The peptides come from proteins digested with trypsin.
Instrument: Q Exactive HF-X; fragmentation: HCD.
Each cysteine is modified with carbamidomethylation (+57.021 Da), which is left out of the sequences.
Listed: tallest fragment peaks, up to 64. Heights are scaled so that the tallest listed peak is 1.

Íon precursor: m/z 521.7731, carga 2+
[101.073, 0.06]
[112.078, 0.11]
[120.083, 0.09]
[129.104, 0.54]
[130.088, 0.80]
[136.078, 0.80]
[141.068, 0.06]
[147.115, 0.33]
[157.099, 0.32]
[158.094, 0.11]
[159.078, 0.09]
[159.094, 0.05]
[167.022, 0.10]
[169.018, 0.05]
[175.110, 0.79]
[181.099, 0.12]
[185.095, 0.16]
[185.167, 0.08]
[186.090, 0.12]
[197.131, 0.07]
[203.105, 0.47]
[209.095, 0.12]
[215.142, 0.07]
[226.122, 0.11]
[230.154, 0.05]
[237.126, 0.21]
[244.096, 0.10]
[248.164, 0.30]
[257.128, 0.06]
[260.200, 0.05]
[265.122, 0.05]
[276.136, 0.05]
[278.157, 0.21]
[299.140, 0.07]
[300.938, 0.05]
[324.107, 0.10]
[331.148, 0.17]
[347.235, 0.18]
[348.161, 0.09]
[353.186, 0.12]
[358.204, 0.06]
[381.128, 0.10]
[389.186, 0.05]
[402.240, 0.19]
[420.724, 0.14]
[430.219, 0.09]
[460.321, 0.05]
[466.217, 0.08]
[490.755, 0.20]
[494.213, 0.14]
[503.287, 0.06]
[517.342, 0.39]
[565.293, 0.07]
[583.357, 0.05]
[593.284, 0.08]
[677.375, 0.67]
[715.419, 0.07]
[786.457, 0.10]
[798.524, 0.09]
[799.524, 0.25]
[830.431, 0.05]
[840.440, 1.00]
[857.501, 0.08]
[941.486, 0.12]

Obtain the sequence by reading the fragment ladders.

The neutral mass of the precursor (m/z 521.7731, 2+) is 1041.532 Da.

y series (read from the C-terminus; start 19.018, water plus a proton):
y1 147.115: +128.097 = K
y2 248.164: +101.049 = T
y3 347.235: +99.071 = V
y4 460.321: +113.086 = L/I
y5 517.342: +57.021 = G
y6 677.375: +160.033 = C(+57.02)
y7 840.440: +163.065 = Y
y8 941.486: +101.046 = T
Going from the last y ion to the whole peptide (MH+): 101.05 = T

The peptide in the match is TTYCGLVTK, at 1041.516 Da by calculation. Caveat: nothing in these steps tells L from I.

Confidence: 99%
Fragment matches: 129.104 y1-H2O, 130.088 y1-NH3, 136.078 imm(Y), 147.115 y1, 175.110 a2, 185.095 b2-H2O, 203.105 b2, 230.154 y2-H2O, 237.126 internal TY-CO, 248.164 y2, 265.122 internal TY, 324.107 internal YC, 331.148 internal CGL, 347.235 y3, 348.161 b3-H2O, 381.128 internal YCG, 420.724 y7^2, 430.219 internal CGLV, 460.321 y4, 494.213 internal YCGL, 517.342 y5, 677.375 y6, 840.440 y7, 941.486 y8
Likely also present: NAAAGLNIGGGK, charge 2, m/z 521.79; its peaks: 186.090 b2, 257.128 b3, 715.419 y8, 786.457 y9, 857.501 y10